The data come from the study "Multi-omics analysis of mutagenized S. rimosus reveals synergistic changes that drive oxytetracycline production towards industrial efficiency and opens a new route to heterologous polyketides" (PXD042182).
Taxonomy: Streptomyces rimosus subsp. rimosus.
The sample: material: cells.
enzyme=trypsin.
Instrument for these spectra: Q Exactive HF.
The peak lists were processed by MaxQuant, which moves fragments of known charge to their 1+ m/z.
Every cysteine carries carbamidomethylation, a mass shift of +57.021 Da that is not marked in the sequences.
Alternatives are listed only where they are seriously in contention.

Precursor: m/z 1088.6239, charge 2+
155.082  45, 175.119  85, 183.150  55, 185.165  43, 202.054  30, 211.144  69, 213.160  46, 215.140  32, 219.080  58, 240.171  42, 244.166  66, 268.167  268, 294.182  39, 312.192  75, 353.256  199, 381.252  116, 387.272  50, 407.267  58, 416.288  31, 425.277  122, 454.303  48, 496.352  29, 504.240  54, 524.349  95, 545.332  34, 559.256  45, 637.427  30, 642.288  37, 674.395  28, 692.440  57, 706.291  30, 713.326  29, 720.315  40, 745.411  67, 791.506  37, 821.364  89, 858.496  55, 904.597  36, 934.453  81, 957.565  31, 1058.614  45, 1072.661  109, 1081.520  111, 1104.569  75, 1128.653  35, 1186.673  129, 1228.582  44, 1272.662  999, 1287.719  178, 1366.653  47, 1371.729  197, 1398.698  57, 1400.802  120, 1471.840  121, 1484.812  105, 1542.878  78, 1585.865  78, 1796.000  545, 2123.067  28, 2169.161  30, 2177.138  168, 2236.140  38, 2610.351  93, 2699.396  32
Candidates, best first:
#1 LPGIPLTLVPAPAAEAYDVLR	99%
PTMs: none | Formula: C102H166N24O28 | Bonds covered: 10 of 20 | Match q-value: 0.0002 | Source protein: Hca operon transcriptional activator (hcaR7, A0ABY3Z9Z3) | Neutral mass: 2175.233 Da
Marked peaks: internal-PG = 155.082, y1 = 175.119, a2 = 183.150, internal-LV-CO = 185.165, b2 = 211.144, internal-LV = 213.160, internal-LT = 215.140, a3 = 240.171, b3 = 268.167, internal-PLT-H2O = 294.182, internal-PLT = 312.192, a4 = 353.256, b4 = 381.252, y3 = 387.272, internal-IPLT = 425.277, internal-PLTLV = 524.349, b7 = 692.440, b9 = 904.597, y10 = 1104.569, y12 = 1272.662, y13 = 1371.729, y14 = 1484.812, y15 = 1585.865, y17 = 1796.000